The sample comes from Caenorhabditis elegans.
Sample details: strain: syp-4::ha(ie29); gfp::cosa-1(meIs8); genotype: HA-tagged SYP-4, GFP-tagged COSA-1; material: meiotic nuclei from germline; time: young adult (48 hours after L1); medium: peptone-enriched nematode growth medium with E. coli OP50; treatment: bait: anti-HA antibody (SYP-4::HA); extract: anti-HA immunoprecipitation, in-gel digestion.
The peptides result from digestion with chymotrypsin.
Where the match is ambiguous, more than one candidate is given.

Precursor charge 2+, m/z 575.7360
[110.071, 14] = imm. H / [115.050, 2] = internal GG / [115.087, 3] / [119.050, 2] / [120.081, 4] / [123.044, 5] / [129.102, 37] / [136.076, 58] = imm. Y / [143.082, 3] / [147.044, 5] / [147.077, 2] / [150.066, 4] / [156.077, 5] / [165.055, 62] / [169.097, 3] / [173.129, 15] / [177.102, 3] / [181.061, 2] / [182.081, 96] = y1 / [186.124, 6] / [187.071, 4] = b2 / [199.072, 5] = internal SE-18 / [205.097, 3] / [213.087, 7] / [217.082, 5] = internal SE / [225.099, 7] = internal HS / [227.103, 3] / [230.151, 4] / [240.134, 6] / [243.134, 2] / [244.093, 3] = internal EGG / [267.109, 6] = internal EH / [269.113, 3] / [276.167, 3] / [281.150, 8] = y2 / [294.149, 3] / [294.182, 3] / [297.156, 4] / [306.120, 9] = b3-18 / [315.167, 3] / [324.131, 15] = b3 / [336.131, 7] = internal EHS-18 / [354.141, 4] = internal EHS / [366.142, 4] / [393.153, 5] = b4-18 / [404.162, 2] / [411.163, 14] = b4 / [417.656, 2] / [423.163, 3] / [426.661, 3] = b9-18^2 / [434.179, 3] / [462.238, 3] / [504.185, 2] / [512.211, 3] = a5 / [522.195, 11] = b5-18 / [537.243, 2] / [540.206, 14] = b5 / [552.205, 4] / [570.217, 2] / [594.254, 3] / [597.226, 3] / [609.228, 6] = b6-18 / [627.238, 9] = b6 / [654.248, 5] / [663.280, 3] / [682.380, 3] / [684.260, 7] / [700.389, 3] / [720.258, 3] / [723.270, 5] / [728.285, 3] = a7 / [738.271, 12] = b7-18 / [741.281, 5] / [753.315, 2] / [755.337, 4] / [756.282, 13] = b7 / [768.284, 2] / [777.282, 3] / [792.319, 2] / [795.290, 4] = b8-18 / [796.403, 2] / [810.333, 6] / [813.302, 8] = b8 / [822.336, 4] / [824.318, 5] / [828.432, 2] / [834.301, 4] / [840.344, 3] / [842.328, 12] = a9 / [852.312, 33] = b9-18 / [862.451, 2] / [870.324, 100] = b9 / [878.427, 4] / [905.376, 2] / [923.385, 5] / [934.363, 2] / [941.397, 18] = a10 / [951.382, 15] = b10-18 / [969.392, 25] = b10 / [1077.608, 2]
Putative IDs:
  GEHSESEGGVY (secure)
Mods: none; Theoretical neutral mass: 1149.4574 Da; Intensity explained: 63%; Bonds covered: 9 of 10; Measured neutral mass: 1149.457 Da; Peptide ends: one end was not made by the enzyme; Residues whose order the peaks leave open: G1-E2